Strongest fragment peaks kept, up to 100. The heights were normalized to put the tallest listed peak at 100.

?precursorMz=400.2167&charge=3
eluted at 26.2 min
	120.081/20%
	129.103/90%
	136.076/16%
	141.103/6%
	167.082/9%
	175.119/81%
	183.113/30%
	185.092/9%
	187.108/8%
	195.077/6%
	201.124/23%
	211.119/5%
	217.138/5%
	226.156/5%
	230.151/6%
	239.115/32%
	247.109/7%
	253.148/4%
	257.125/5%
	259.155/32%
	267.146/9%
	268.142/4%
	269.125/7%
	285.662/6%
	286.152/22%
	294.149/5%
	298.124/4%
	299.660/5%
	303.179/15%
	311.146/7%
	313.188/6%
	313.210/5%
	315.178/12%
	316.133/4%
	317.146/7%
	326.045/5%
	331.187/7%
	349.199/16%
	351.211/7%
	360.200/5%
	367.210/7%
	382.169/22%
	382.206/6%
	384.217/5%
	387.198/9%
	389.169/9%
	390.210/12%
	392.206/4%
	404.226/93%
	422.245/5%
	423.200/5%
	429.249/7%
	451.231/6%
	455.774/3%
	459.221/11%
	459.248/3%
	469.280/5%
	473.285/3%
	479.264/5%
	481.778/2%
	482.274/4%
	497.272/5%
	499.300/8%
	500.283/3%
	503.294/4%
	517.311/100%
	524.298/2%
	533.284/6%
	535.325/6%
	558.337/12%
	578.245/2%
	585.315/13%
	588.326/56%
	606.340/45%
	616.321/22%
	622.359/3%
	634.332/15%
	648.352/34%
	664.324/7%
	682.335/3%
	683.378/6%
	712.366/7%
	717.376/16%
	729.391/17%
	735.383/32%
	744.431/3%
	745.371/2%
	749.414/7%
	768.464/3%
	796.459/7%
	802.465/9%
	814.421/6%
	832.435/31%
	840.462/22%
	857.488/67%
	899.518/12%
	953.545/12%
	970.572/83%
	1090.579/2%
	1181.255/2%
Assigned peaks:
ion	m/z
y1 +R	175.119
y2 +Q	303.179
y3 +T	404.226
y4 +L	517.311
y5 +M	648.352
y6 +S	735.383
y7 +P	832.435
b2 +HT	239.115
b3 +K	367.210
b6 +PSM	682.335
y2-NH3	286.152
y3-NH3	387.198
y4-H2O	499.300
y4-NH3	500.283
y6-H2O	717.376
y7-H2O	814.421
b3-H2O	349.199
b5-H2O	533.284
b5-H2O^2+	267.146
b6-H2O	664.324
a2	211.119
int(PSM-H2O)	298.124
int(KPS)	313.188
int(PSM)	316.133
Leading candidate: HTKPSMLTQR (confidence 99%)
PTMs: none; Chemical formula: C50H87N17O15S; Calculated monoisotopic mass: 1197.6288 Da; Intensity explained: 37%; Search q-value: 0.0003; Neutral mass: 1197.628 Da

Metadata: The sample was prepared from Homo sapiens. Experimental condition: material: lung tumor tissue; clinical group: non-small cell lung carcinoma; extract: MHC class I immunoprecipitation (W6/32), eluted peptides. Was there a digestion step? No, the peptides were measured without protease treatment. Measured on orbitrap.